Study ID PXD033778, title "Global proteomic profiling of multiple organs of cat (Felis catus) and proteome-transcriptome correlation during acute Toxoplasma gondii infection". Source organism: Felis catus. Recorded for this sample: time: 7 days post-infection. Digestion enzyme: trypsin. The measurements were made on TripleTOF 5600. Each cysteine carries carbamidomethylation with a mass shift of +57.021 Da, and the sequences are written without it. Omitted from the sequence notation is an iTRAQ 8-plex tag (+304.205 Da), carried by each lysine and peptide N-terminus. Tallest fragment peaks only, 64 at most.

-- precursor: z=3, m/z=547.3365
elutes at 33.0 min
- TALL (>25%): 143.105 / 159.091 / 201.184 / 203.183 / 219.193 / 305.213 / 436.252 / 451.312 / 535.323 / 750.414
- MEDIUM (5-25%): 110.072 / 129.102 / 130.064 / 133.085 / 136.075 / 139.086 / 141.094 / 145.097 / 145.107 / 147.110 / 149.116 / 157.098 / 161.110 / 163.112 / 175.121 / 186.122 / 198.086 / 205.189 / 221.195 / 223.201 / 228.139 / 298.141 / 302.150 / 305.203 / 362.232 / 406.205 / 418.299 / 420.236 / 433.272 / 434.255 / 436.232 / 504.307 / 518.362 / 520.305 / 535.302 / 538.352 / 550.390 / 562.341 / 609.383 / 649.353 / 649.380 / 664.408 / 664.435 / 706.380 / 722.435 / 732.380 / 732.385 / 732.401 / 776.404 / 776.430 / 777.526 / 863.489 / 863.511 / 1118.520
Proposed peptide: MVNTLLNVK (very strong)
Mods: only the fixed ones; Bond coverage: 8 of 8; Protein: D-aminoacyl-tRNA deacylase (DTD2, A0ABI7ZEC3); Observed mass: 1638.988 Da
Peak assignments: {"intact tag": 305.213, "b1": 436.252, "y1": 451.312, "b2": 535.323, "y2": 550.390, "b3": 649.353, "y3": 664.435, "b4-H2O": 732.401, "b4": 750.414, "y4": 777.526, "b5": 863.489}